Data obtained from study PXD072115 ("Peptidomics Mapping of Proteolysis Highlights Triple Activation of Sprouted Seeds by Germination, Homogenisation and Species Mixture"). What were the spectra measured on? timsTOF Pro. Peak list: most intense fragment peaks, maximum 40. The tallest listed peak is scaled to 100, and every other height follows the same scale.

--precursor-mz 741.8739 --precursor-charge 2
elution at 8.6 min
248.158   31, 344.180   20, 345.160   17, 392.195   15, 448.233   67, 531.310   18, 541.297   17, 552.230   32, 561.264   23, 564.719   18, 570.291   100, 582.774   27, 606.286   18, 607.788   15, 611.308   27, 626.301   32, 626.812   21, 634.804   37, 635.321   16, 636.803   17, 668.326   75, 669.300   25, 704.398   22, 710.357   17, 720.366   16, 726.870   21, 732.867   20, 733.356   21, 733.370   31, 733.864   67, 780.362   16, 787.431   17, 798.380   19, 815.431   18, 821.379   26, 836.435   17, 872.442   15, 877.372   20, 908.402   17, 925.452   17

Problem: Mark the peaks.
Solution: y2 (248.158); y4 (448.233); y5 (611.308); y6 (668.326); y10++ (570.291); y11++ (634.804); b3 (344.180); b7 (815.431); b8 (872.442); b10++ (582.774); y11-NH3++ (626.301); b5-H2O (541.297); b7-NH3 (798.380); a7 (787.431); parent-H2O++ (732.867); parent-NH3++ (733.356); parent-H2O++ 13C (733.370)

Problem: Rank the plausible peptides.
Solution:
* TIEKSQQGYEATK (confidence 99%)

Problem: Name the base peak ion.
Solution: The signal at m/z 570.291 corresponds to y10++, namely the last 10 residues (KSQQGYEATK), charge 2+.